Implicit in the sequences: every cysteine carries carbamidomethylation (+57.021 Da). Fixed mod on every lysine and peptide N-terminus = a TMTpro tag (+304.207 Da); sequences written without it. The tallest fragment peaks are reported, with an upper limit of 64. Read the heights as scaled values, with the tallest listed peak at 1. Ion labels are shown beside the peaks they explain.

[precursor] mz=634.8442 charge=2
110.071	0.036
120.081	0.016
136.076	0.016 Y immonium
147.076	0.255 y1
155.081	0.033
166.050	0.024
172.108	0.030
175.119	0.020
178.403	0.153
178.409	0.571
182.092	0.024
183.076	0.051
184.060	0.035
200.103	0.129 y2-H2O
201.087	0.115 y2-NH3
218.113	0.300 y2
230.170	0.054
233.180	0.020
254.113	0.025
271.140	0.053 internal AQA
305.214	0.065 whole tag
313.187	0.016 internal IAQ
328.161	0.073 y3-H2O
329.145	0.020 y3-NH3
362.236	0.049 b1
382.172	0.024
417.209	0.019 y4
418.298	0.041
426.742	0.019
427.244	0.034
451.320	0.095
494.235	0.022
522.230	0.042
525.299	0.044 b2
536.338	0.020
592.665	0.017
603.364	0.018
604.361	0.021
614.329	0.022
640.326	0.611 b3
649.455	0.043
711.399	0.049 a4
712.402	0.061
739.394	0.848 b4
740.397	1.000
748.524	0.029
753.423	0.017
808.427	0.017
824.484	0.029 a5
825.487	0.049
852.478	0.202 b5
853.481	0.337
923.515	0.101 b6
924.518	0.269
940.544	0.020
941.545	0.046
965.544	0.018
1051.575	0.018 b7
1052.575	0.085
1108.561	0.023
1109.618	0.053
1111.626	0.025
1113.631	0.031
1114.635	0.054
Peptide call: GYDVIAQAQ
Assignment confidence: 0.99
Calculated monoisotopic mass: 1267.6733 Da
Mass error: +0.4 ppm
Intensity explained: 45%
Backbone bonds with an ion: 8 of 8
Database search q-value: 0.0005
Termini: one end was not made by the enzyme
Stretches of unproven order: none

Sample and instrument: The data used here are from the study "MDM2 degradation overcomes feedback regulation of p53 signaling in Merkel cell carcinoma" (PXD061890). The sample was sourced from Homo sapiens. Protease used: trypsin. Fragmentation by HCD; spectra measured on Orbitrap Fusion Lumos.